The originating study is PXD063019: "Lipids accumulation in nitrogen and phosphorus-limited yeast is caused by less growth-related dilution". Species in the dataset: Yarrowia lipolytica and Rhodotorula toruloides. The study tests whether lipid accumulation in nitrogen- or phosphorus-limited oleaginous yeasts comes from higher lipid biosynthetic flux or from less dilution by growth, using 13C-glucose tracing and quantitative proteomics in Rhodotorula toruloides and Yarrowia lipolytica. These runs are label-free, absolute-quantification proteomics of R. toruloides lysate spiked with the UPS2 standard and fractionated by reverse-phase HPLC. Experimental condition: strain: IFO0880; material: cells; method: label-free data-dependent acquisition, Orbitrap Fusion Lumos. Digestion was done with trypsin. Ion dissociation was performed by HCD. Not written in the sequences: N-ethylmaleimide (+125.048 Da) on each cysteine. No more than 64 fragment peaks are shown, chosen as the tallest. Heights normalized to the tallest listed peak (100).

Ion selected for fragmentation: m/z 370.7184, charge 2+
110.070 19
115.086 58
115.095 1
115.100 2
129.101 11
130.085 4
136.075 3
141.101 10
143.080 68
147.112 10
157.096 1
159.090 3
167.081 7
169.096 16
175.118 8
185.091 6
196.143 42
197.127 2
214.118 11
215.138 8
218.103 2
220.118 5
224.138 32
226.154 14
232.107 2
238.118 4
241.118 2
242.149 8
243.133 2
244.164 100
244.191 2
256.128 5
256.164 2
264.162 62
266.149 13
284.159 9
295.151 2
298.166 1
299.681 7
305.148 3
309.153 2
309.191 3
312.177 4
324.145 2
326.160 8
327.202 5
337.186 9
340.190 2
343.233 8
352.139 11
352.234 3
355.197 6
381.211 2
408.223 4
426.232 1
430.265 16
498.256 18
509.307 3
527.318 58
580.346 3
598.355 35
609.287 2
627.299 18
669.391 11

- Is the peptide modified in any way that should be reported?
  No, none to report.

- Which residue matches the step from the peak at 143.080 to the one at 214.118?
  The two peaks differ by 71.038; this matches alanine (A), residue mass 71.037.

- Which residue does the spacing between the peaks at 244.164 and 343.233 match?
  That is a gap of 99.069, so it matches valine (V) (residue mass 99.068).

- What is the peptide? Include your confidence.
  1. AAAPSVPK (prob. 0.99)

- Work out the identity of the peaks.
  147.11 y1; 244.16 y2; 343.23 y3; 430.27 y4; 527.32 y5; 264.16 y5(2+); 598.36 y6; 299.68 y6(2+); 669.39 y7; 143.08 b2; 214.12 b3; 129.10 y1-H2O; 130.09 y1-NH3; 226.15 y2-H2O; 509.31 y5-H2O; 580.35 y6-H2O; 115.09 a2; 141.10 AP-CO internal; 157.10 PS-CO internal; 167.08 PS-H2O internal; 169.10 AP internal; 185.09 PS internal; 197.13 VP internal; 238.12 APS-H2O internal; 256.13 APS internal; 266.15 PSV-H2O internal; 284.16 PSV internal; 355.20 APSV internal; 381.21 PSVP internal